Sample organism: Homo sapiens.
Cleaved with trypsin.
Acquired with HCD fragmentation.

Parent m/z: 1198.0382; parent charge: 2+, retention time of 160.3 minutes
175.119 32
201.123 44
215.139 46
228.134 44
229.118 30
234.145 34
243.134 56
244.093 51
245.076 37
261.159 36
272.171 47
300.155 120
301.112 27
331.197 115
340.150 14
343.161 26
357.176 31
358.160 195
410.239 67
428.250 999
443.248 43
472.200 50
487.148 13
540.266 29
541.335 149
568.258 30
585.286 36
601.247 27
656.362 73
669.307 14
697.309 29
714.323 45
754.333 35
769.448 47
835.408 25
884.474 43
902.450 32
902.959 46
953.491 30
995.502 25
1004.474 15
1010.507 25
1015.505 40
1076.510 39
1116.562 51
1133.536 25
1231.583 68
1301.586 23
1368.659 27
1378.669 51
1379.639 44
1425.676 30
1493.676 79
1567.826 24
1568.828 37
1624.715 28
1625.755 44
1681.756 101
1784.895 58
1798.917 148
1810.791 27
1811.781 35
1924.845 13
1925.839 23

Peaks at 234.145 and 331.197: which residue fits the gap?
gap=97.052; residue=proline (P); residue mass=97.053

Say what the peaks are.
y2 +SK (234.145) | y3 +P (331.197) | y4 +P (428.250) | y5 +L (541.335) | y6 +D (656.362) | y7 +I (769.448) | y8 +D (884.474) | y9 +M (1015.505) | y10 +T (1116.562) | y11 +D (1231.583) | y12 +F (1378.669) | y13 +D (1493.676) | y14 +M (1624.715) | y15 +G (1681.756) | y16 +E (1810.791) | y17 +N (1924.845) | b2 +IE (243.134) | b3 +D (358.160) | b5 +LN (585.286) | b6 +E (714.323) | y4-H2O (410.239) | b3-H2O (340.150) | b5-NH3 (568.258) | b6-NH3 (697.309) | b7-NH3 (754.333) | a2 (215.139) | internal-DL-CO (201.123) | internal-LN (228.134) | internal-DL (229.118) | internal-NE (244.093) | internal-ED (245.076) | internal-NEG (301.112) | internal-DLN (343.161) | internal-LNE (357.176) | y16+i (1811.781) | y17+i (1925.839)

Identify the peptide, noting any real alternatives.
IEDLNEGMDFDTMDIDLPPSK, 0.99

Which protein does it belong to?
Cohesin subunit SA-2 (STAG2, Q8N3U4), residues 1182 to 1202.

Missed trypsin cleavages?
The peptide contains none.